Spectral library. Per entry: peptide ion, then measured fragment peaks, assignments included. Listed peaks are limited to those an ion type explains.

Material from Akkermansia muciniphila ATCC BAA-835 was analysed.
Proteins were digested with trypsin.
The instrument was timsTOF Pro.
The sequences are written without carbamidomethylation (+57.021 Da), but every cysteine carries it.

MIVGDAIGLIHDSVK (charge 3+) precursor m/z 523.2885
217.139 65 a(2)
343.162 15 VGDA internal
357.175 49 GDAI internal
448.232 53 y(4)
567.278 18 y(5)-H2O
584.322 32 y(11) 2+
585.296 97 y(5)
603.832 29 y(12)-H2O 2+
609.310 21 b(12)-H2O 2+
612.825 58 y(12) 2+
698.379 20 y(6)
718.906 62 y(14) 2+
868.483 100 y(8)
981.560 60 y(9)
Match confidence: very high

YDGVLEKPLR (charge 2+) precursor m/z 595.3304
251.100 3 a(2)
272.124 3 DGV internal
279.097 9 b(2)
312.691 1 y(5)-H2O 2+
318.107 3 b(3)-H2O
336.121 13 b(3)
385.205 1 DGVL internal
385.257 9 y(3)
407.189 7 a(4)
435.184 2 b(4)
456.287 8 y(8) 2+
513.348 14 y(4)
513.804 3 y(9) 2+
586.323 1 p-H2O 2+
586.822 2 p-NH3 2+
624.383 2 y(5)-H2O
642.389 18 y(5)
737.467 2 y(6)-H2O
755.473 30 y(6)
854.555 2 y(7)
911.555 4 y(8)
1026.595 7 y(9)
1189.655 100 p
Match confidence: very high

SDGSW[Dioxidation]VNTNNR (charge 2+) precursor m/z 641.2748
403.208 12 y(3)
504.254 23 y(4)
565.191 12 b(5)
601.265 12 y(5)-NH3
618.295 38 y(5)
632.269 33 p-H2O 2+
646.237 10 b(6)-H2O
664.257 9 b(6)
717.365 11 y(6)
935.449 9 y(7)
1281.544 100 p
Match confidence: high

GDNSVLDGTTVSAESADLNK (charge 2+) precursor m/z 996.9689
261.154 3 y(2)
374.240 2 y(3)
414.236 2 NSVL internal
455.187 8 b(5)-H2O
473.202 3 b(5)
560.313 2 y(5)
568.273 2 b(6)-H2O
586.281 9 b(6)
647.338 8 y(6)
701.307 6 b(7)
760.865 2 y(15) 2+
847.412 2 y(8)
859.372 5 b(9)
934.441 16 y(9)
942.419 2 b(10)-H2O
988.454 15 p-NH3 2+
1059.500 2 b(11)
1134.556 5 y(11)
1292.629 2 y(13)
1992.926 100 p
Match confidence: very high